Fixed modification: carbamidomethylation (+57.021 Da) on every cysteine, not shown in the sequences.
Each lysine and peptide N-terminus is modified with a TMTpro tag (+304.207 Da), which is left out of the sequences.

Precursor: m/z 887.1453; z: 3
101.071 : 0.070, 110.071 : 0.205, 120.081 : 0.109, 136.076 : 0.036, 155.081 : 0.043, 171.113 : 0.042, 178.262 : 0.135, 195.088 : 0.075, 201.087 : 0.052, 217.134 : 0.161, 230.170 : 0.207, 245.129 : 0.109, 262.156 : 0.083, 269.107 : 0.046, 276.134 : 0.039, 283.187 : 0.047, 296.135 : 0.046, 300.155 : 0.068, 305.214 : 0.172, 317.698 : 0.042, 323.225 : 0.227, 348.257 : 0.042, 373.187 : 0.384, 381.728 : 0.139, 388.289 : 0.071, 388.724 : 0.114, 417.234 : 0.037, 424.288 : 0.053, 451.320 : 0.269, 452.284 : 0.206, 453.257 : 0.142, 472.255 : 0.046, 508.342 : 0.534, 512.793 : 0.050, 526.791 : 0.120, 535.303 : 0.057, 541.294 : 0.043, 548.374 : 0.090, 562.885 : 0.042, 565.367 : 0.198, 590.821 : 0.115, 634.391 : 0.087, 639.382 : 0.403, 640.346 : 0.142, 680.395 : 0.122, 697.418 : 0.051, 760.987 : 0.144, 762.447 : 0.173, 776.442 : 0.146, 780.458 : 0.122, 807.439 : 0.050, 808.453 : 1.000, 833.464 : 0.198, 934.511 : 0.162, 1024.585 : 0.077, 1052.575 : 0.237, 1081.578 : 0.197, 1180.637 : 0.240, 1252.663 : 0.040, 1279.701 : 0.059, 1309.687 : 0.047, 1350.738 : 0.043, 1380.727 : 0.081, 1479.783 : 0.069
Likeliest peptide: FLS(fo)QPFQVAEVFTGHMGK, 85%; else another sequence or form, 15%
Calculated mass: 2658.4125 Da
Mass error: +0.6 ppm
Matched intensity: 73%
Bonds covered: 16 of 17
Protein match: ATP synthase F(1) complex catalytic subunit beta, mitochondrial (Atp5f1b, P56480)
Position in protein: 463-480
Taxon: Mus musculus
Neutral mass: 2658.414 Da
Interpreted peaks: 451.320 y1 | 508.342 y2 | 639.382 y3 | 776.442 y4 | 388.724 y4++ | 833.464 y5 | 417.234 y5++ | 934.511 y6 | 1081.578 y7 | 541.294 y7++ | 1309.687 y9 | 1380.727 y10 | 452.284 b1 | 565.367 b2 | 680.395 b3 | 808.453 b4 | 1052.575 b6 | 1180.637 b7 | 1279.701 b8 | 1350.738 b9 | 1479.783 b10 | 424.288 a1 | 780.458 a4 | 1024.585 a6 | 171.113 int VA | 195.088 int GH | 201.087 int AE | 217.134 int PF-CO | 245.129 int PF | 269.107 int HM | 276.134 int FQ | 296.135 int TGH | 300.155 int VAE | 373.187 int QPF | 472.255 int PFQV | 101.071 Q immonium | 110.071 H immonium | 120.081 F immonium | 305.214 cleaved tag

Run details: The specimen is from Mus musculus. Sample details: material: heart. The digestion used trypsin. Instrument: Orbitrap Fusion Lumos, HCD.